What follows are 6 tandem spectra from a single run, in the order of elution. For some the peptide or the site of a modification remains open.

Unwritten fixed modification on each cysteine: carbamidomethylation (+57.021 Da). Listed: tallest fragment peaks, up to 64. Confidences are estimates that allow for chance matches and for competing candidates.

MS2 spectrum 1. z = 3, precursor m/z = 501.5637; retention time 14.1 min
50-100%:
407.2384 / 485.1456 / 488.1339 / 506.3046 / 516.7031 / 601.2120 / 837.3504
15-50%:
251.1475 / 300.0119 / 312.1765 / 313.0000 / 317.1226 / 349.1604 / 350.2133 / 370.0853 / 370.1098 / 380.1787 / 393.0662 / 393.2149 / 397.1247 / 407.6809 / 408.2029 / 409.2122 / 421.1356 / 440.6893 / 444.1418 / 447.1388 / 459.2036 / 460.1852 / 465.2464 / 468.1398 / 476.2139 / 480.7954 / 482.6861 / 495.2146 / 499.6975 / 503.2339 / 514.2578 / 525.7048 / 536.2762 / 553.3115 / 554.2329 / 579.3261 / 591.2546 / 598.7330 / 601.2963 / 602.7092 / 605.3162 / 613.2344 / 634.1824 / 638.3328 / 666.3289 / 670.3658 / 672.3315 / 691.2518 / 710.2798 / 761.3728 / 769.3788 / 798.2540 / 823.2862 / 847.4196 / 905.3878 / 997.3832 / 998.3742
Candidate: HLVGVCYT(-h2o)EDEAK
P(correct): 0.80
Alternative assignments: nothing close
Assignments: {"b4": 407.2384, "y7": 837.3504, "b5": 506.3046, "b2": 251.1475, "y5": 591.2546, "y8": 997.3832, "b3": 350.2133, "b6": 666.3289, "a6": 638.3328}

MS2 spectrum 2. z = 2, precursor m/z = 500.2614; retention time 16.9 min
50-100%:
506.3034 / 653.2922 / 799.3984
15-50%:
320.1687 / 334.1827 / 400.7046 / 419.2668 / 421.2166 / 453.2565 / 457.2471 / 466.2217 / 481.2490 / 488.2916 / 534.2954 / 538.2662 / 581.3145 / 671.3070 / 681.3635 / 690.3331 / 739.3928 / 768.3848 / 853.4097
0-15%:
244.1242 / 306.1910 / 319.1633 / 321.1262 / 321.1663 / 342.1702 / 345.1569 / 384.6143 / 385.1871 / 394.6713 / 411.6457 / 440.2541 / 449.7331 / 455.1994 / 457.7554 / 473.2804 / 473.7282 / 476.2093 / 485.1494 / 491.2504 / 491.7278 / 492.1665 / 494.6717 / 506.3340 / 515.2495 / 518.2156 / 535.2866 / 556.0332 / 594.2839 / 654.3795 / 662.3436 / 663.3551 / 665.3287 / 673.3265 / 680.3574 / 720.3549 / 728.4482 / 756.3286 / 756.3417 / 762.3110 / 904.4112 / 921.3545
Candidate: SLHT(-h2o)LFGDK
P(correct): 0.65
Alternative assignments: S(-h2o)LHTLFGDK, 0.20
The doubt is over which residue is modified.
Assignments for the leading candidate: {"y7": 799.3984, "a5": 506.3034, "int LHT(-h2o)": 334.1827, "b5": 534.2954, "int HT(-h2o)LF": 481.2490, "b8": 853.4097, "b6": 681.3635, "y4": 466.2217, "b3-H2O": 320.1687, "b4": 421.2166, "y6": 662.3436, "b6-H2O": 663.3551, "precursor-H2O²⁺": 491.2504, "y2-H2O": 244.1242}

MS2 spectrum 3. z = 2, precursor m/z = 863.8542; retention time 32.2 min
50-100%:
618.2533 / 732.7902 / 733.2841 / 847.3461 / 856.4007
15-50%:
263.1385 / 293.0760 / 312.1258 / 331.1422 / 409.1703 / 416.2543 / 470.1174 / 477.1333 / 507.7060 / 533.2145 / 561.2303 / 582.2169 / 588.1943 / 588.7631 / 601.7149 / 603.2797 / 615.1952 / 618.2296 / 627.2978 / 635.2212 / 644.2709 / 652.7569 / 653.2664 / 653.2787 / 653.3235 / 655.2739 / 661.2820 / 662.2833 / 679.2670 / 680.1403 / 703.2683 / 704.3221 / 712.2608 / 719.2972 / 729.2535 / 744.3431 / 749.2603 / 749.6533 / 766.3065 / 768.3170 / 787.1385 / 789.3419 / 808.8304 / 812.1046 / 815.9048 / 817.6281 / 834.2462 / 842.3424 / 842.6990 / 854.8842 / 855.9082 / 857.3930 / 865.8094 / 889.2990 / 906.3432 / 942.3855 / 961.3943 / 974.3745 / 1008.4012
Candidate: GEGTCITQNSQQCML
P(correct): 0.75
Alternative assignments: nothing close
Assignments: {"b6": 618.2533, "b8": 847.3461, "b9": 961.3943, "y8": 1008.4012, "y6": 766.3065, "y2": 263.1385, "b7": 719.2972, "y4-H2O": 533.2145}

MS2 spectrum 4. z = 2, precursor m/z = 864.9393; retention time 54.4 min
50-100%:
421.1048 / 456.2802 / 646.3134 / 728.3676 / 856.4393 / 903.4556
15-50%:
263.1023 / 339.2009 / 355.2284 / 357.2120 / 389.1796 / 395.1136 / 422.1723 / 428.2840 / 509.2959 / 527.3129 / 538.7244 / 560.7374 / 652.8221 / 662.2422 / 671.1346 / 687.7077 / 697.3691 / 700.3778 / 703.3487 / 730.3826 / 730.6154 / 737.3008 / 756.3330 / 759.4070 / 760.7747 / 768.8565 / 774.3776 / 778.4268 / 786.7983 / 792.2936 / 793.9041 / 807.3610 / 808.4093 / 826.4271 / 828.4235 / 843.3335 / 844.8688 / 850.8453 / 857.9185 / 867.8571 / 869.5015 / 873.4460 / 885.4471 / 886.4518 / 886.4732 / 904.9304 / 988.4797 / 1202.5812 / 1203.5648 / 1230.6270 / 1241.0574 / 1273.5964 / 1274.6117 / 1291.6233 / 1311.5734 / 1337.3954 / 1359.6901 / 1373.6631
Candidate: AATIVATSEGS(-h2o)LWGLDR
P(correct): 0.10
Alternative assignments: AATIVAT(-h2o)SEGSLWGLDR, 0.10; AATIVATSE(-h2o)GSLWGLDR, 0.10; AATIVATS(-h2o)EGSLWGLDR, 0.05
The doubt is over which residue is modified.
Assignments for the leading candidate: {"b5": 456.2802, "precursor-NH3²⁺": 856.4393, "y5": 646.3134, "y8+i": 886.4518, "b4": 357.2120, "y8": 885.4471, "y12": 1273.5964, "b6": 527.3129, "y11": 1202.5812, "b4-H2O": 339.2009, "y15²⁺": 793.9041, "b6-H2O": 509.2959, "a5": 428.2840, "b8-H2O": 697.3691, "y6": 759.4070, "b9-H2O": 826.4271, "y7": 828.4235}

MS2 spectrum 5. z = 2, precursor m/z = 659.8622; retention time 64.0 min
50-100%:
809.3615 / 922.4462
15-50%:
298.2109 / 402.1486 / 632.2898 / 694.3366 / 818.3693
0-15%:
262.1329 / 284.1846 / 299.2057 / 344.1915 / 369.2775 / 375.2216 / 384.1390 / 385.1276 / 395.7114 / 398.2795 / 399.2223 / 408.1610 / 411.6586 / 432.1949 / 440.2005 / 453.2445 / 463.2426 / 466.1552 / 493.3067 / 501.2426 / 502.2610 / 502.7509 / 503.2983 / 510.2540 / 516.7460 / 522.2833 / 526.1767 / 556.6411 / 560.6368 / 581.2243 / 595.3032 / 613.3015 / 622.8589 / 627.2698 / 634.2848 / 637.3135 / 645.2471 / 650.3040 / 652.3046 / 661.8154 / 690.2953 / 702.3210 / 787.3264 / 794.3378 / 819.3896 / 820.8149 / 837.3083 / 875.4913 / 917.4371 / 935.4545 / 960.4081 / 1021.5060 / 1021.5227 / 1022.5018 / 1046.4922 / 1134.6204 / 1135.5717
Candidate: LALVIN(deam)GDFLDK
P(correct): 0.99
Alternative assignments: nothing close
Mass error: -6.2 ppm
Assignments: {"y7": 809.3615, "y8": 922.4462, "b3": 298.2109, "y6": 694.3366, "y3": 375.2216, "y4": 522.2833, "y9": 1021.5227, "y9-NH3²⁺": 502.7509, "y5": 637.3135, "y9-H2O²⁺": 502.2610}

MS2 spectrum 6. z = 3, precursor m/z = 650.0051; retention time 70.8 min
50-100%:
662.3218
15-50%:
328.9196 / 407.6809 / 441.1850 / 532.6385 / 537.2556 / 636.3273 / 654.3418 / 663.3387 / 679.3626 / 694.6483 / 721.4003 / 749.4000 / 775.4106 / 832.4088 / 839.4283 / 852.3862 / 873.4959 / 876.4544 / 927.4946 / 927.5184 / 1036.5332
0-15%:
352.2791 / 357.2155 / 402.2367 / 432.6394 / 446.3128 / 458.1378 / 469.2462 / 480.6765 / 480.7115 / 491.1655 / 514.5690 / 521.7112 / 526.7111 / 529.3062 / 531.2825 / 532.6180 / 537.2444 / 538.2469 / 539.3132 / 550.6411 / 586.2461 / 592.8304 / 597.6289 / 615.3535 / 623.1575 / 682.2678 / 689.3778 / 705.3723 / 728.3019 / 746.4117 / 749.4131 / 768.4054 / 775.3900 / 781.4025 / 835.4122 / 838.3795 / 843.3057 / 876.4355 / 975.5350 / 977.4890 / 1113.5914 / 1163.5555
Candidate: ISQEPVLFGTTIMENIR
P(correct): 0.90
Alternative assignments: nothing close
Mass error: -10.3 ppm | Peptide ends: one end was not made by the enzyme
Assignments: {"y5": 662.3218, "y6": 775.4106, "y7": 876.4544, "b6": 654.3418, "b5-H2O": 537.2556, "b6-H2O": 636.3273, "b5-NH3": 538.2469, "y3": 402.2367, "y4": 531.2825, "b7-H2O": 749.4131, "y8": 977.4890}

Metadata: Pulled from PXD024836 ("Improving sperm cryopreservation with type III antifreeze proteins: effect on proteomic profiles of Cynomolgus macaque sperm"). Recorded for this sample: organism: Macaca fascicularis; material: sperm. Enzyme: trypsin. Instrument | timsTOF Pro.